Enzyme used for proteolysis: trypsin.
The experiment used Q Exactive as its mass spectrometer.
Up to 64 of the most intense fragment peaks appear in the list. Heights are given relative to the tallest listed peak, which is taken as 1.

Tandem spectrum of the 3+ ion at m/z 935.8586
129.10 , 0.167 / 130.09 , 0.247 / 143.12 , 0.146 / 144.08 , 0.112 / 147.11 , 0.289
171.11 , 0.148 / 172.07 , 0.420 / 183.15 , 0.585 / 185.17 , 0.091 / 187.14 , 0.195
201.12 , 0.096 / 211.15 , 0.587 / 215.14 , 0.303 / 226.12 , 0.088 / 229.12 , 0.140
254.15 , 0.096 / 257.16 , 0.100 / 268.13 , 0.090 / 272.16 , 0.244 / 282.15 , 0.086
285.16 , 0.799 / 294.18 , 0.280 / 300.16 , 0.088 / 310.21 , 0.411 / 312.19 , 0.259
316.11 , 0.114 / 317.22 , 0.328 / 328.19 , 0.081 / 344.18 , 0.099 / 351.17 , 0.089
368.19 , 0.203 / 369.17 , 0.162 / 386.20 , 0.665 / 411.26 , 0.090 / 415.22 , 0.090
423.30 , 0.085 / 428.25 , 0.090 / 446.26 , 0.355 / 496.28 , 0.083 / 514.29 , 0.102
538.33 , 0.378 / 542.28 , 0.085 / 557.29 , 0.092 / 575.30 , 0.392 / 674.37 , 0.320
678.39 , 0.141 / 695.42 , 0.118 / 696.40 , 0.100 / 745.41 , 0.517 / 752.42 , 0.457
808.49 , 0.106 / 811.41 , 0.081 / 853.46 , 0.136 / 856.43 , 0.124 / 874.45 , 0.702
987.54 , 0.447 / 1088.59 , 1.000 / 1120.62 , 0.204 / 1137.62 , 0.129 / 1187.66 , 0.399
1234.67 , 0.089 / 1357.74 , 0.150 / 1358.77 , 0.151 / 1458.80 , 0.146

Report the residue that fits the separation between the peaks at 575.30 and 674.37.
The spacing comes out at 99.07. That corresponds to valine (V), residue mass 99.07.

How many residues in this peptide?
Length: 27 residues.

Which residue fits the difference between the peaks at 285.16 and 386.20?
The spacing comes out at 101.04. That corresponds to threonine (T), residue mass 101.05.

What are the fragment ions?
147.11 is y1, 317.22 is y3, 446.26 is y4, 575.30 is y5, 674.37 is y6, 745.41 is y7, 874.45 is y8, 987.54 is y9, 1088.59 is y10, 1187.66 is y11, 1458.80 is y14, 172.07 is b2, 285.16 is b3, 386.20 is b4, 695.42 is b7, 808.49 is b8, 1137.62 is b11, 1234.67 is b12, 129.10 is y1-H2O, 130.09 is y1-NH3, 428.25 is y4-H2O, 557.29 is y5-H2O, 268.13 is b3-NH3, 368.19 is b4-H2O, 369.17 is b4-NH3, 144.08 is a2, 257.16 is a3, 143.12 is int GL-CO, 171.11 is int GL, 183.15 is int PI-CO, 187.14 is int LT-CO, 201.12 is int VT, 211.15 is int PI, 215.14 is int LT, 229.12 is int LD, 254.15 is int GLT-H2O, 272.16 is int GLT, 282.15 is int EAV-H2O, 294.18 is int LTP-H2O, 300.16 is int EAV, 310.21 is int PIV, 312.19 is int LTP, 316.11 is int EEG, 328.19 is int VLD, 344.18 is int TLE, 411.26 is int TPIV, 415.22 is int TLEA, 423.30 is int PIVL, 538.33 is int PIVLD

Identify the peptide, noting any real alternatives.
{"NGLTPIVLDVDPLTGLVTLEAVEEGIK": 0.99}

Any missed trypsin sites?
None were missed.

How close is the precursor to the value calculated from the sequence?
Calculated m/z 935.8547 implies an error of +4.2 ppm.

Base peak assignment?
m/z 1088.59 is due to y10, that is, the last 10 residues (TLEAVEEGIK), charge 1+.

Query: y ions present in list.
y1, y3, y4, y5, y6, y7, y8, y9, y10, y11 and y14.